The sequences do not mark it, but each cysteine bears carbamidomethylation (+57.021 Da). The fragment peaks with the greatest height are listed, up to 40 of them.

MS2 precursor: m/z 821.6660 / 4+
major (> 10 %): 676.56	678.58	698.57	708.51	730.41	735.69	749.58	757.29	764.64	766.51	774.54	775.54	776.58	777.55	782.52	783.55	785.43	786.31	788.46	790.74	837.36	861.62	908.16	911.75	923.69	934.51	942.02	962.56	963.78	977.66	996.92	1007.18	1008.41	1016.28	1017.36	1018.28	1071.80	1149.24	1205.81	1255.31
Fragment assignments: 708.51 -> b16++, 749.58 -> y15++, 757.29 -> y8-NH3+, 774.54 -> y8+, 775.54 -> y8+ isotope, 837.36 -> b18++, 861.62 -> y17-H2O++, 963.78 -> y19++, 1007.18 -> y20++, 1071.80 -> y21++
Possible sequences: {"LAGGAGMILAN[Deamidated]TAESGEELTADSHLVPATMVGAK": "30%", "LAGGAGMILANTAESGEELTADSHLVPATMVGAK with an M+1 precursor": "25%"}
The extra dalton could be deamidation or an isotope peak.
Neutral mass: 3282.635 Da

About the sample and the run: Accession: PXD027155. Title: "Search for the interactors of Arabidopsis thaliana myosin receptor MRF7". Species sampled: Arabidopsis thaliana. Protease for the digest: trypsin. The peptide ions were fragmented by CID; the mass spectrometer was LTQ Orbitrap Velos. MS2 resolution: low (0.5 m/z tolerance).